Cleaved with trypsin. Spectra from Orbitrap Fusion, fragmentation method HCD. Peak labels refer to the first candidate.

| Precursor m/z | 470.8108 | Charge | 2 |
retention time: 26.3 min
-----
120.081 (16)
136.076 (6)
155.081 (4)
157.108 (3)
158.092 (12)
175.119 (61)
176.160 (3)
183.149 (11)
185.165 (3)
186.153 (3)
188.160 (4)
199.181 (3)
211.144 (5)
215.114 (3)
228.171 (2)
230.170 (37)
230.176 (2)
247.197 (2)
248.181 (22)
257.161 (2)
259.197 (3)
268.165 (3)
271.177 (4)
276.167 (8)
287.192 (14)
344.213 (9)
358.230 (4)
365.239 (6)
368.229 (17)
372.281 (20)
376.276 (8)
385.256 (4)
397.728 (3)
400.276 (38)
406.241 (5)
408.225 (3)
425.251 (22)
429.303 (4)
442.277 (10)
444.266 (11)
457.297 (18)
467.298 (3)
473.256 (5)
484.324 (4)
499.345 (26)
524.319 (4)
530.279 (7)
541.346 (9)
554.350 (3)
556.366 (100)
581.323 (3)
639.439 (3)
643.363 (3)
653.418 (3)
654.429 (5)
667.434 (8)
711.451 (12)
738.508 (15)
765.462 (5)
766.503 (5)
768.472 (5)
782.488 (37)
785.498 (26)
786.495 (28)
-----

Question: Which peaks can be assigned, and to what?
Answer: 175.119 (y(1) +R) | 385.256 (y(3) +PL) | 442.277 (y(4) +G) | 541.346 (y(5) +V) | 271.177 (y(5) 2+) | 654.429 (y(6) +L) | 287.192 (b(1) +[TMT6plex]-G) | 400.276 (b(2) +L) | 499.345 (b(3) +V) | 556.366 (b(4) +G) | 653.418 (b(5) +P) | 766.503 (b(6) +L) | 157.108 (y(1)-H2O) | 158.092 (y(1)-NH3) | 368.229 (y(3)-NH3) | 425.251 (y(4)-NH3) | 524.319 (y(5)-NH3) | 259.197 (a(1)) | 372.281 (a(2)) | 738.508 (a(6)) | 155.081 (GP internal) | 183.149 (PL-CO internal) | 211.144 (PL internal) | 268.165 (GPL internal) | 230.170 (cleaved tag)

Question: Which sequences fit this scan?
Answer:
1. [TMT6plex]-GLVGPLR, 99%

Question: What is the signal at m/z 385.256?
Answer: Identity of m/z 385.256: y(3) - the last 3 residues (PLR), charge 1+.

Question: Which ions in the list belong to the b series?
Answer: b1, b2, b3, b4, b5 and b6.

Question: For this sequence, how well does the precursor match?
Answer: Calculated m/z: 470.8107; error: +0.2 ppm.